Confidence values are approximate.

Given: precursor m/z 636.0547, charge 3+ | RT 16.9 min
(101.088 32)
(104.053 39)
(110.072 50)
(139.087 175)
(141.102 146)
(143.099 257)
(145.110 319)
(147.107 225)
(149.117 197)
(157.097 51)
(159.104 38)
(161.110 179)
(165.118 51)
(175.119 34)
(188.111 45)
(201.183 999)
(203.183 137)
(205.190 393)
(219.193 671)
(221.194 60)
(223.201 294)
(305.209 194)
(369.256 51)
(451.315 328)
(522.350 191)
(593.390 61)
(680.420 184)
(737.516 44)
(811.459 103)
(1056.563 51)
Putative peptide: [+304.2054]-K[+304.2054]LSSAMSAAK[+304.2054] (confidence 99%)
Modified residues: an iTRAQ 8-plex tag on the N-terminus, an iTRAQ 8-plex tag on K1 and an iTRAQ 8-plex tag on K10
Formula: C62[13C]21H148N21[15N]3O23S
Error: -3.3 ppm
Observed mass: 1905.142 Da
Marked peaks:
(101.088 32) <unassigned>
(104.053 39) <imm M>
(110.072 50) <unassigned>
(139.087 175) <unassigned>
(141.102 146) <unassigned>
(143.099 257) <unassigned>
(145.110 319) <unassigned>
(147.107 225) <unassigned>
(149.117 197) <unassigned>
(157.097 51) <unassigned>
(159.104 38) <unassigned>
(161.110 179) <unassigned>
(165.118 51) <unassigned>
(175.119 34) <unassigned>
(188.111 45) <unassigned>
(201.183 999) <unassigned>
(203.183 137) <unassigned>
(205.190 393) <unassigned>
(219.193 671) <unassigned>
(221.194 60) <unassigned>
(223.201 294) <unassigned>
(305.209 194) <whole tag>
(369.256 51) <b1^2>
(451.315 328) <y1>
(522.350 191) <y2>
(593.390 61) <y3>
(680.420 184) <y4>
(737.516 44) <b1>
(811.459 103) <y5>
(1056.563 51) <y8>

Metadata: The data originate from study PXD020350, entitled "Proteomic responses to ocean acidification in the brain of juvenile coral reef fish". The analysed material came from Acanthochromis polyacanthus. Experimental condition: material: whole brain; time: juvenile, 5 weeks old; extract: protein, tryptic peptides, SCX fractionated; mixed channels: control and elevated CO2 (short-term, long-term, inter-generational) for sensitive and tolerant parental phenotypes. Cleavage enzyme: trypsin. The spectra were recorded on Q Exactive HF.